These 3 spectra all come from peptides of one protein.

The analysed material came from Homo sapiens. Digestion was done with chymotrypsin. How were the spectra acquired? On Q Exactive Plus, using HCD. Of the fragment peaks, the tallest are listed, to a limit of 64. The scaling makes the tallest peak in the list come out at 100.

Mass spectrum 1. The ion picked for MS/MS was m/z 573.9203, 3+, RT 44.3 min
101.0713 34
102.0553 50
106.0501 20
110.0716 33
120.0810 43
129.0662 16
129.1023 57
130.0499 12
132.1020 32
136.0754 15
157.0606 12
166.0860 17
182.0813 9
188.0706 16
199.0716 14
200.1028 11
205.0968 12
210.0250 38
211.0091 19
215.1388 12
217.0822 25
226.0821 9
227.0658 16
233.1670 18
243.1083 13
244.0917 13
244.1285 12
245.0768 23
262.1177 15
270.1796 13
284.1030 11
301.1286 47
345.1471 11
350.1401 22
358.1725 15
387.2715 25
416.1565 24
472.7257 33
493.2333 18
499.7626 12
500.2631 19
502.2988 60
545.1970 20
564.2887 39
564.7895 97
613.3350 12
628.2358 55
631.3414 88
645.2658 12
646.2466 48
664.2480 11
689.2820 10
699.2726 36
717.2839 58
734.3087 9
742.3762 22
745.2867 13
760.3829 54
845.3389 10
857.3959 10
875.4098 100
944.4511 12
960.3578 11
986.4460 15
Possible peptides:
  YHDETAQDEEDRVL, probability 0.99
What each peak is:
- 875.4098: y7
- 631.3414: y5
- 502.2988: y4
- 717.2839: b6
- 628.2358: b5-H2O
- 760.3829: y6
- 102.0553: imm E
- 646.2466: b5
- 301.1286: b2
- 699.2726: b6-H2O
- 101.0713: imm Q
- 110.0716: imm H
- 132.1020: y1
- 217.0822: int(DE-CO)
- 387.2715: y3
- 416.1565: b3
- 245.0768: int(DE)
- 742.3762: y6-H2O
- 350.1401: b6-H2O++
- 545.1970: b4
- 493.2333: y8-H2O++
- 227.0658: int(DE-H2O)
- 136.0754: imm Y
- 986.4460: y8-NH3
- 244.0917: int(QD)
- 613.3350: y5-H2O
- 200.1028: int(AQ)
- 845.3389: b7
- 857.3959: y7-H2O

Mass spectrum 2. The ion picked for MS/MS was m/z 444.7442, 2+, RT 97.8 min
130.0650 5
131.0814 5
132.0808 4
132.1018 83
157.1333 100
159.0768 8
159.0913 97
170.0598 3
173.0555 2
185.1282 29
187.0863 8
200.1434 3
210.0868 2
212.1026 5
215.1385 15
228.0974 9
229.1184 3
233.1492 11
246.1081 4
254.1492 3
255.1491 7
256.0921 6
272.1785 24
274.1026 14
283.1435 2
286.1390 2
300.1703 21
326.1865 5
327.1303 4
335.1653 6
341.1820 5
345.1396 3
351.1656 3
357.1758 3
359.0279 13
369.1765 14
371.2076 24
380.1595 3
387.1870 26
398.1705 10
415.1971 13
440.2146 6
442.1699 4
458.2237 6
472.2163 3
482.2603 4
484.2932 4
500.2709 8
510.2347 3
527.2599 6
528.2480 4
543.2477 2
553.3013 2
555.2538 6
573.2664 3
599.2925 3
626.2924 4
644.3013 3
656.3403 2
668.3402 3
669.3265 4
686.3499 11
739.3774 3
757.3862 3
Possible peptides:
  ALWLDGTL, probability 0.99
What each peak is:
- 157.1333: a2
- 159.0913: imm W
- 132.1018: y1
- 185.1282: b2
- 387.1870: y4-H2O
- 371.2076: b3
- 300.1703: int(LW)
- 215.1385: y2-H2O
- 274.1026: int(DGT)
- 415.1971: int(WLD)
- 233.1492: y2
- 686.3499: y6-H2O
- 159.0768: int(GT)
- 500.2709: y5-H2O
- 256.0921: int(DGT-H2O)
- 131.0814: int(GT-CO)
- 484.2932: b4
- 757.3862: b7
- 229.1184: int(LD)
- 739.3774: b7-H2O
- 472.2163: int(WLDG)
- 656.3403: b6
- 286.1390: int(LDG)
- 173.0555: int(DG)

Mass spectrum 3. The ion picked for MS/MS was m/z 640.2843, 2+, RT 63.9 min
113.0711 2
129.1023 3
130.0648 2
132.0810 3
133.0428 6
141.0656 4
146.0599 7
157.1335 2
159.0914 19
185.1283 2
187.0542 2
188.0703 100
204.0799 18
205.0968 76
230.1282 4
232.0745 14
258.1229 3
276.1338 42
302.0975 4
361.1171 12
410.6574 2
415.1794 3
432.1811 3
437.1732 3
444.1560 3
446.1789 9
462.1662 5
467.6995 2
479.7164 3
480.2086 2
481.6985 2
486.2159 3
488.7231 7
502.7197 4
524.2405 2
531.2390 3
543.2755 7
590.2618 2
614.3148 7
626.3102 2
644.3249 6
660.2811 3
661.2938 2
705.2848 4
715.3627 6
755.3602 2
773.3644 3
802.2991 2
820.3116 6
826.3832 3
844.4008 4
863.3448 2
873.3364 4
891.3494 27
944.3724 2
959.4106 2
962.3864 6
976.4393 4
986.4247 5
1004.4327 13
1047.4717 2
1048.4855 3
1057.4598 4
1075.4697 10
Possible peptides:
  C(+57.02)AETKDDALAW, probability 0.99
What each peak is:
- 205.0968: y1
- 276.1338: y2
- 891.3494: b8
- 159.0914: imm W
- 204.0799: a2
- 232.0745: b2
- 1004.4327: b9
- 361.1171: b3
- 1075.4697: b10
- 446.1789: b8++
- 133.0428: a1
- 820.3116: b7
- 462.1662: b4
- 986.4247: b9-H2O
- 873.3364: b8-H2O
- 302.0975: int(DDA)
- 1057.4598: b10-H2O
- 502.7197: b9++
- 705.2848: b6
- 976.4393: a9
- 415.1794: int(DDAL)
- 444.1560: b4-H2O
- 1048.4855: y9
- 258.1229: y2-H2O
- 437.1732: b8-H2O++
- 157.1335: int(AL-CO)
- 185.1283: int(AL)
- 802.2991: b7-H2O
- 410.6574: b7++
- 590.2618: b5
- 1047.4717: a10

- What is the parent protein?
  Pleckstrin homology domain-containing family B member 1 (PLEKHB1, Q9UF11).

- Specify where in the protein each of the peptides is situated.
  ALWLDGTL (44-51), YHDETAQDEEDRVL (54-67), CAETKDDALAW (109-119).

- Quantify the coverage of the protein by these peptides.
  The protein has 243 residues and they cover 33 of them (14%).